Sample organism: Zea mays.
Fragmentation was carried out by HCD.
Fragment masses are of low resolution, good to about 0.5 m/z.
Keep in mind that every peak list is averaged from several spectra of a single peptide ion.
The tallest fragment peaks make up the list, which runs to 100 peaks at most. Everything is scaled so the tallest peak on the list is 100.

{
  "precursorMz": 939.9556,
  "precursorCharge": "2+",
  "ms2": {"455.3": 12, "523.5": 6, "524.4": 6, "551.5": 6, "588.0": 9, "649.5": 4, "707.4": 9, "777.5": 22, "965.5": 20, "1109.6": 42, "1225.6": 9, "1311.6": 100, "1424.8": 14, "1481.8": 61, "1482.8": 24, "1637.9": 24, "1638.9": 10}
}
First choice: LQGVGISDGSTSAAGDASASK
Conf.: 90%
Modifications: none; Theoretical neutral mass: 1877.8967 Da; Cleavages seen: 7 of 20
What each peak is: 455.3 -> b5, 551.5 -> b6-NH3, 777.5 -> y9, 965.5 -> y11, 1109.6 -> y13, 1311.6 -> y15, 1424.8 -> y16, 1481.8 -> y17, 1482.8 -> y17 iso1, 1637.9 -> y19, 1638.9 -> y19 iso1